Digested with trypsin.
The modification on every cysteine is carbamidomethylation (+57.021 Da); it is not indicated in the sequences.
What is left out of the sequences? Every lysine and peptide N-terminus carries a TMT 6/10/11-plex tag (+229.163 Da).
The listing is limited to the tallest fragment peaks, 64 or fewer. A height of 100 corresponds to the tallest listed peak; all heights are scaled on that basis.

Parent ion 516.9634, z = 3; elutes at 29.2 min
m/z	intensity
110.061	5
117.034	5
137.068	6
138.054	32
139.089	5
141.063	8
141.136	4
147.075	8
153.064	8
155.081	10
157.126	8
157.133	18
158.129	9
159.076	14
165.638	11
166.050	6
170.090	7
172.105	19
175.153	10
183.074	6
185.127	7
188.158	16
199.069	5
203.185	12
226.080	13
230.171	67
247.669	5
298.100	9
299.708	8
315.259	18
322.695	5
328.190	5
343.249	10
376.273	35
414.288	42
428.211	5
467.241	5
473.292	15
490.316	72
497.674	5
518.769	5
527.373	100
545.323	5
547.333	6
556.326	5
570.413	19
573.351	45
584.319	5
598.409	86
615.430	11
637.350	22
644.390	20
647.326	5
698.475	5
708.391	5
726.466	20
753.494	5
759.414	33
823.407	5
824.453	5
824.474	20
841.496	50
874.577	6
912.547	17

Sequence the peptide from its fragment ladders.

The precursor has m/z 516.9634 and charge 3+, which gives a neutral mass of 1547.868 Da.

Beginning at water plus a proton (19.018), read the y ions from the C-terminus:
y1 376.273: +357.255 = K(+229.16)
y2 490.316: +114.043 = N
y3 637.350: +147.034 = M(+15.99)
y4 708.391: +71.041 = A
y5 823.407: +115.016 = D
Remainder from the last y ion to MH+: 725.47 = an unassigned stretch

b-ion series, N-terminus onward, starting at 1.007 (a proton):
b1 343.249: +342.242 = L/I with the terminal +229.16
b2 414.288: +71.039 = A
b3 527.373: +113.085 = L/I
b4 598.409: +71.036 = A
b5 726.466: +128.057 = Q
b6 841.496: +115.030 = D

The match is IALAQDAM[Oxidation]NK (calculated mass 1547.875 Da). The masses do not tell L from I, so that choice is not read from the ladders.

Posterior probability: 0.99
Fragment annotation:
376.273: y1
490.316: y2
637.350: y3
708.391: y4
823.407: y5
343.249: b1
414.288: b2
527.373: b3
598.409: b4
726.466: b5
841.496: b6
473.292: y2-NH3
573.351: y3-CH4SO
644.390: y4-CH4SO
759.414: y5-CH4SO
824.474: b6-NH3
315.259: a1
570.413: a4
698.475: a5
157.133: int AL-CO
185.127: int AL
428.211: int LAQD
230.171: cleaved tag